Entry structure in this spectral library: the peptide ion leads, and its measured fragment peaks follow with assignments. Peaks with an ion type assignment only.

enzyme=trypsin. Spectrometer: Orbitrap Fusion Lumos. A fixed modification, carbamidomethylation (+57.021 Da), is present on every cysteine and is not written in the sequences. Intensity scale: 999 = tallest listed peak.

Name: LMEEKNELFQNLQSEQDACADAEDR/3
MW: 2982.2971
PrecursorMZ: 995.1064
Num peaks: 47
175.118 529 y1
198.087 86 int QS-H2O
200.139 123 int NL-CO
216.097 66 int QS
217.136 475 a2
226.081 110 int NE-H2O
228.133 72 int NL
242.149 87 int LQ
243.108 157 int QN
244.092 158 int NE
245.131 277 b2
276.133 196 int FQ
290.145 367 y2
339.165 135 int NEL-H2O
356.192 93 int QNL
357.176 147 int NEL
374.173 138 b3
390.177 104 int FQN
419.187 117 y3
490.224 946 y4
605.253 369 y5
631.813 73 b10^2
676.288 385 y6
727.349 88 b6-H2O
745.360 178 b6
819.292 77 y7-NH3
836.318 563 y7
856.393 68 b7-H2O
874.399 291 b7
907.356 999 y8
970.460 80 b8-NH3
987.481 281 b8
1022.385 660 y9
1116.529 79 b9-H2O
1133.426 287 y10-NH3
1150.443 468 y10
1261.478 94 y11-H2O
1279.484 333 y11
1348.507 78 y12-H2O
1349.503 93 y12-NH3
1366.515 984 y12
1376.645 92 b11
1476.560 97 y13-H2O
1477.553 309 y13-NH3
1494.572 245 y13
1607.667 108 y14
1721.705 80 y15
Reliability: 0.99

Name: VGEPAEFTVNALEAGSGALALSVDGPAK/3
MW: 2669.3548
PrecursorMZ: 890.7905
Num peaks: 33
157.096 225 b2
169.096 122 int PA
187.072 147 int GE
201.086 313 int AE
201.123 243 y2-NH3
214.118 113 int VN
226.118 142 int GPA
243.132 235 int LE
286.140 167 b3
298.139 291 int EPA
315.165 141 int TVN
315.202 270 y3
372.224 999 y4
445.208 358 int PAEF
487.248 399 y5
583.268 288 b6
586.314 236 y6
673.351 812 y7
730.340 149 b7
786.431 717 y8
813.385 137 b8-H2O
857.467 903 y9
911.482 141 y20-H2O^2
930.465 242 b9
970.552 558 y10
1041.586 197 y11
1044.490 256 b10
1098.593 321 y12
1115.534 593 b11
1185.641 183 y13
1186.641 213 y13 isotope
1228.631 129 b12
1242.671 403 y14
Reliability: 0.99